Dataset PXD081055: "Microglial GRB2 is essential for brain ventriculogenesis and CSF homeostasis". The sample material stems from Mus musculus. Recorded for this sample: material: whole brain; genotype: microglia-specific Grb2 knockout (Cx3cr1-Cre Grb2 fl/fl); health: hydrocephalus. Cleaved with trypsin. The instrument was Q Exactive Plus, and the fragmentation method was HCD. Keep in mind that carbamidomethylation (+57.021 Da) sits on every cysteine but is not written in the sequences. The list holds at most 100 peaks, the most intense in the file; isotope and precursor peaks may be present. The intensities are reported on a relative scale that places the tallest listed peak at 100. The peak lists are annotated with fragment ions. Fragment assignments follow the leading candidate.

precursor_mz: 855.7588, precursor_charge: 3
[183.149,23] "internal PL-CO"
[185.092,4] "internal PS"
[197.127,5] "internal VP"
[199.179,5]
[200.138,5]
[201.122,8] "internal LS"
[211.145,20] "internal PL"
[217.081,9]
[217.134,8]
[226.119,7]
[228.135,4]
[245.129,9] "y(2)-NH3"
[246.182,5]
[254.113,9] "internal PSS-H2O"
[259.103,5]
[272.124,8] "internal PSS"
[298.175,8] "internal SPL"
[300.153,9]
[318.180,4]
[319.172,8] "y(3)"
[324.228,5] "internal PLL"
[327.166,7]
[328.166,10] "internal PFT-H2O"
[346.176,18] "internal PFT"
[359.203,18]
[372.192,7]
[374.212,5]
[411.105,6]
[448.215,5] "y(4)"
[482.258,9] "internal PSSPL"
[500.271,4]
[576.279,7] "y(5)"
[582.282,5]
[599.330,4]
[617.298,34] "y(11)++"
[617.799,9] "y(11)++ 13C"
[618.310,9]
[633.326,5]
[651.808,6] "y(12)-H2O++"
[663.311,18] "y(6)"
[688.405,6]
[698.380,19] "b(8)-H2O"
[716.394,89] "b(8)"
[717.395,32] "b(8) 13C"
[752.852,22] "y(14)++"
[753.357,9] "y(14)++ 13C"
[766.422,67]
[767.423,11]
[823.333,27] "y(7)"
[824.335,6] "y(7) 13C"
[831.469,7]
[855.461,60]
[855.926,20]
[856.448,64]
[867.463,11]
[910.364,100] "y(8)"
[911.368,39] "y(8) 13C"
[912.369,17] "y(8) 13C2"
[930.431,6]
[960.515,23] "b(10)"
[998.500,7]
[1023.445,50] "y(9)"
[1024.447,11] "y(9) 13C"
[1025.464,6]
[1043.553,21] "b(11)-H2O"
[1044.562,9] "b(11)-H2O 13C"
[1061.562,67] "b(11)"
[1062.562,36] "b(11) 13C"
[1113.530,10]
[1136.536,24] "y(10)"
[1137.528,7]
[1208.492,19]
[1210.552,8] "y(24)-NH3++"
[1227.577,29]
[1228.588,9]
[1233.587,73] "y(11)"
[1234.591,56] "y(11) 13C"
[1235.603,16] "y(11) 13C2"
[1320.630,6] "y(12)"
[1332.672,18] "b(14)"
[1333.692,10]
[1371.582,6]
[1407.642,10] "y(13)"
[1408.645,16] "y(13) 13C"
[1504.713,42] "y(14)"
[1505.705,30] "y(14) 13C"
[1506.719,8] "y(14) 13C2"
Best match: KGVSASSVPFTPSSPLLSCSQEGSR [0.99]
Modifications: only the fixed ones | Precursor error: +0.2 ppm | Explained intensity: 70% | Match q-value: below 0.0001 | Species: Mus musculus | Precursor neutral mass: 2564.255 Da | Residues the ladder does not order: K1-V8, P9-F10, G23-R25